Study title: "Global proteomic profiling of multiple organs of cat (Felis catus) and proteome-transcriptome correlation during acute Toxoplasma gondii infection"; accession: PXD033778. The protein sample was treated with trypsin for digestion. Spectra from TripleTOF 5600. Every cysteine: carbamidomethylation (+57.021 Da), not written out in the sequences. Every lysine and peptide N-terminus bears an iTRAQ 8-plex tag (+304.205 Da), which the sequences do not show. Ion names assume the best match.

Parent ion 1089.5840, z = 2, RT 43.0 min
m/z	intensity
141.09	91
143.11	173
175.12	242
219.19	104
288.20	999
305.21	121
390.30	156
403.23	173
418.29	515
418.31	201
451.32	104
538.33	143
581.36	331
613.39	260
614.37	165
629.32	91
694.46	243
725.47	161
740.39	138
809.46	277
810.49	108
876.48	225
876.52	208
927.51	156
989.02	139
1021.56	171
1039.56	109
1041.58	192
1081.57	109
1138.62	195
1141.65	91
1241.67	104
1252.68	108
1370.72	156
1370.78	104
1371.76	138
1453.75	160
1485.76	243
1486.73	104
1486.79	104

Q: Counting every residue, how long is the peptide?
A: Residues: 16.

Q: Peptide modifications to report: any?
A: No, nothing to report.

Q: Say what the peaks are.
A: 175.12 y1; 288.20 y2; 725.47 y6; 581.36 b2; 694.46 b3; 809.46 b4; 1039.56 b6; 1138.62 b7; 1252.68 b8; 1453.75 b10; 1021.56 b6-H2O; 390.30 a1

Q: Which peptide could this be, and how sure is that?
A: {"LYIDETVNSNIPINLR": 0.90}

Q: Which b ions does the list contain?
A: b2, b3, b4, b6, b7, b8 and b10.

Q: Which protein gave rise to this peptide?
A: Fibrinogen beta chain (FGB, A0ABI7Z0Z5), residues 221 to 236.

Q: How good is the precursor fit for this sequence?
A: By calculation the m/z is 1089.6072, which means an error of -21.3 ppm.

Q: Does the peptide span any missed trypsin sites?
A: Missed sites: 0.